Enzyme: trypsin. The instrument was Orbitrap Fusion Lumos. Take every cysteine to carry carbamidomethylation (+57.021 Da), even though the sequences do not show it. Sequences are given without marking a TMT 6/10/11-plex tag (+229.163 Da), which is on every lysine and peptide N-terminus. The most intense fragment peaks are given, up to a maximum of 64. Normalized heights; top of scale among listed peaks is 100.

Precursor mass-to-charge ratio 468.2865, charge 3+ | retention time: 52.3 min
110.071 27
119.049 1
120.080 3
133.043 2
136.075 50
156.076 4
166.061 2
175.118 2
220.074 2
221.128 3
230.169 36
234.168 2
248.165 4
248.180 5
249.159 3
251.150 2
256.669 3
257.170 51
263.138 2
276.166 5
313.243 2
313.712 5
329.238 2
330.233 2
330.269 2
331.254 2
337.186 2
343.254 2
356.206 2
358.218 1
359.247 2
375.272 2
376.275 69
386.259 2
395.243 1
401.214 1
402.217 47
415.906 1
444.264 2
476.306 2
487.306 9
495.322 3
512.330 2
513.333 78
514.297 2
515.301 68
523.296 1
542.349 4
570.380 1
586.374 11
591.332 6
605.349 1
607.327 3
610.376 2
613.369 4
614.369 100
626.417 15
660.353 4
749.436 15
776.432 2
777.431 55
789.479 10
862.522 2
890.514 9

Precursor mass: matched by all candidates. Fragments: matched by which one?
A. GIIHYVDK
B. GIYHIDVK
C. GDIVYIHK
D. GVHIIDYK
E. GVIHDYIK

C, sequence GDIVYIHK.

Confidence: 0.99
Explained peaks:
b4 614.369
y2 513.333
y1 376.275
b3 515.301
b5 777.431
y2²⁺ 257.170
imm(Y) 136.075
b2 402.217
intact tag 230.169
imm(H) 110.071
a5 749.436
y3 626.417
a4 586.374
y4 789.479
b6 890.514
a3 487.306
y3²⁺ 313.712
y2-H2O 495.322
int(IH) 251.150
int(VY) 263.138
y1-NH3 359.247
a6 862.522
y4²⁺ 395.243